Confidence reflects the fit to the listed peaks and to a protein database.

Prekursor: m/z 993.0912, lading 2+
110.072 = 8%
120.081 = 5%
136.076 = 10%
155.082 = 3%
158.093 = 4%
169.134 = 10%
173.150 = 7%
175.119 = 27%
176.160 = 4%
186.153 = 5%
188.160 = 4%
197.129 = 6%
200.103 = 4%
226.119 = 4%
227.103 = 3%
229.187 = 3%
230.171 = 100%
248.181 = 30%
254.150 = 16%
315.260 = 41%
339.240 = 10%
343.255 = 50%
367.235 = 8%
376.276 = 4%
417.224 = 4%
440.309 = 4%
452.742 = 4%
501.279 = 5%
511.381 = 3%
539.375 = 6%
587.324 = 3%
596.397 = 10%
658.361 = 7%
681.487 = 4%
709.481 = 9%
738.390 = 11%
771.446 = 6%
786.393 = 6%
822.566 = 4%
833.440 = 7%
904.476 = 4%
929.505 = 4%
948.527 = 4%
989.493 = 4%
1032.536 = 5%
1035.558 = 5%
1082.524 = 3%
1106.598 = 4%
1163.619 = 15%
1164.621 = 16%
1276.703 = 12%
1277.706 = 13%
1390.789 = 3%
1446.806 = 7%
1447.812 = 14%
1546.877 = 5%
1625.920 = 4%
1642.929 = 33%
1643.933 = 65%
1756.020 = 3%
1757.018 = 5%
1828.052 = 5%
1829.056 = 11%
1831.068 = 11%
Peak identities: y1+ +R 175.119, y9+ 948.527, y10+ +S 1035.558, y11+ +A 1106.598, y12+ +G 1163.619, y13+ +I 1276.703, y15+ +GI 1446.806, y17+ +PV 1642.929, b1+ +(tmt)-L 343.255, b2+ +P 440.309, b3+ +V 539.375, b4+ +G 596.397, b5+ +I 709.481, b6+ +I 822.566, y1-NH3+ 158.093, a1+ 315.260, a3+ 511.381, a5+ 681.487, PVG internal 254.150, PVGI internal 367.235, Y immonium 136.076, tag ion 230.171, y12+ M+1 1164.621, y13+ M+1 1277.706
First choice: (tmt)-LPVGIIGASGYGGVQLVR
Estimated probability: 0.99
Mods: a TMT 6/10/11-plex tag on the N-terminus
Chemical formula: C88[13C]4H154N23[15N]O24
Mass error: +0.3 ppm
Backbone bonds with an ion: 10 of 17
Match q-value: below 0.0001
Organism: Synechococcus elongatus
Stretches of unproven order: G10-V17

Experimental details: Organism: Synechococcus elongatus PCC 7942 = FACHB-805. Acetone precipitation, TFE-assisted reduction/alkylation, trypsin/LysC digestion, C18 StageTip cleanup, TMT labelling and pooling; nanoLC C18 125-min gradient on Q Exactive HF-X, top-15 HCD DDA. Conditions of this sample: strain: PCC 7942; method: TMT labelling, nanoLC-MS/MS Q Exactive HF-X, HCD DDA; mixed conditions: uninduced, 2 h induced, 4 h induced degron system (3 replicates each). The protein sample was treated with trypsin for digestion.